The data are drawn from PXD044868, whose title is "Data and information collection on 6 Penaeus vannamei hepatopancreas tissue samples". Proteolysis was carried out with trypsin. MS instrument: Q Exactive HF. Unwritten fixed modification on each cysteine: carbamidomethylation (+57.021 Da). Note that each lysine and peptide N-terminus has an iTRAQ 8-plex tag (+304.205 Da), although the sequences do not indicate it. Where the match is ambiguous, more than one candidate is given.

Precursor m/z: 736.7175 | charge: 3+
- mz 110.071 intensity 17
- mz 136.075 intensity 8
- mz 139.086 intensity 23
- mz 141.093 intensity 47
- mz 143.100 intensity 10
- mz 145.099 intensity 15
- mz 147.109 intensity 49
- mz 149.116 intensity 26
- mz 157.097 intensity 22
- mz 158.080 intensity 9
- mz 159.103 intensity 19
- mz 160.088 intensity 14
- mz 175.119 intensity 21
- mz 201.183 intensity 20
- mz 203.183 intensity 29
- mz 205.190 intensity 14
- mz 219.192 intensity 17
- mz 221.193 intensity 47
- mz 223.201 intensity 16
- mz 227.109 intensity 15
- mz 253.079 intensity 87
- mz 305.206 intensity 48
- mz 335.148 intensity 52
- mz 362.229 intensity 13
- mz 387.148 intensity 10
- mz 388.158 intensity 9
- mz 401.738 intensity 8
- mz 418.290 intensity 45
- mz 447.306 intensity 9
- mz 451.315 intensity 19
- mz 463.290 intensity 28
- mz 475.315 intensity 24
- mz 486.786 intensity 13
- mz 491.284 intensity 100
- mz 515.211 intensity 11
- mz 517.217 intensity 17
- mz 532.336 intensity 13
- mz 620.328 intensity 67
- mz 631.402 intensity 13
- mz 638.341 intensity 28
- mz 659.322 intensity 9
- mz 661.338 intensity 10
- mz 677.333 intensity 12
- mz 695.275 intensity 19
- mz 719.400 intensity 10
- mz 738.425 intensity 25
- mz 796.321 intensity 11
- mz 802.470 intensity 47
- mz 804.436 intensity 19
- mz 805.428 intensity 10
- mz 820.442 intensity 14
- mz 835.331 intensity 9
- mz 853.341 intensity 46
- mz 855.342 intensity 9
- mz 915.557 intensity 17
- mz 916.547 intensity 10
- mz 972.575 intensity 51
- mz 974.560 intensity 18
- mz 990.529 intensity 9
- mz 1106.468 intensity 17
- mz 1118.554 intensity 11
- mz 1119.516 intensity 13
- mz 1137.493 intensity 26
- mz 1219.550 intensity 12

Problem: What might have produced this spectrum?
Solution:
1) GLGVGGGLGVGGGLGTGTSDCR - firm, 99%

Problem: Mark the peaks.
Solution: 335.15 -> y_2, 972.58 -> b_9, 802.47 -> b_7, 853.34 -> y_8, 1137.49 -> y_12, 475.32 -> b_2, 175.12 -> y_1, 695.28 -> y_6, 915.56 -> b_8, 362.23 -> b_1, 532.34 -> b_3, 631.40 -> b_4, 1219.55 -> y_13-NH3, 796.32 -> y_7, 835.33 -> y_8-H2O